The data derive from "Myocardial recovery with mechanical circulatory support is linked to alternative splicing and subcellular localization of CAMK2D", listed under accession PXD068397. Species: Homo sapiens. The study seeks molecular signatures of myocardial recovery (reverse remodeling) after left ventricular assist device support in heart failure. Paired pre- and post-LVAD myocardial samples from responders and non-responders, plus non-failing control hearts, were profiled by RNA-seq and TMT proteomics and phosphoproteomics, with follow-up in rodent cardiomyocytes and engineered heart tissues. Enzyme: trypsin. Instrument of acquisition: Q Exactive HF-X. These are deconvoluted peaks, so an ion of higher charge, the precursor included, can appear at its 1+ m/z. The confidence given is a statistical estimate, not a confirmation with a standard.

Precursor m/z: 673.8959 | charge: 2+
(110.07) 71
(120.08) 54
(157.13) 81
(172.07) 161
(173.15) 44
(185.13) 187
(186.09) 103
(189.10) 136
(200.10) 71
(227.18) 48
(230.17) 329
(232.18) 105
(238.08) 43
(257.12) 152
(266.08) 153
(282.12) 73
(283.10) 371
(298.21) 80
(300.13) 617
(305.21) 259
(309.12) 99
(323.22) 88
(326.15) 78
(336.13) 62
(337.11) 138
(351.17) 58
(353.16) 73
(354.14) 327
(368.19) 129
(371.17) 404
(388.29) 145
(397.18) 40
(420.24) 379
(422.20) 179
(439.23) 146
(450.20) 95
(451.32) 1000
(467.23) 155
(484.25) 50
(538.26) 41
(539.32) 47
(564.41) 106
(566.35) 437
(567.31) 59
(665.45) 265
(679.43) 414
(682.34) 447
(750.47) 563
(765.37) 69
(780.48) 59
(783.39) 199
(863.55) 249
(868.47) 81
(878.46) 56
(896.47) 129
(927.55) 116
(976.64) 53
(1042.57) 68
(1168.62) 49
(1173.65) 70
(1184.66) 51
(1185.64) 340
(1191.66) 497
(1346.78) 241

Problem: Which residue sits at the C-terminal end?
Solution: It is lysine (K).

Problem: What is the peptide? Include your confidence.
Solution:
#1 NGQALLALDK(tmtpro) | 90%

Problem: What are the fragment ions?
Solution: [(451.32, "y1"), (566.35, "y2"), (679.43, "y3"), (750.47, "y4"), (863.55, "y5"), (976.64, "y6"), (172.07, "b2"), (300.13, "b3"), (371.17, "b4"), (484.25, "b5"), (282.12, "b3-H2O"), (283.10, "b3-NH3"), (353.16, "b4-H2O"), (354.14, "b4-NH3"), (467.23, "b5-NH3"), (157.13, "int(AL-CO)"), (185.13, "int(AL)"), (186.09, "int(GQ)"), (200.10, "int(QA)"), (227.18, "int(LL)"), (257.12, "int(GQA)"), (298.21, "int(ALL)"), (305.21, "cleaved tag")]

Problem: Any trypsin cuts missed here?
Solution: There are none.

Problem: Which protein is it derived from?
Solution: Actin-binding LIM protein 1 (ABLIM1, O14639), residues 235 to 244.

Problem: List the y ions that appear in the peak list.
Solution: y1, y2, y3, y4, y5 and y6.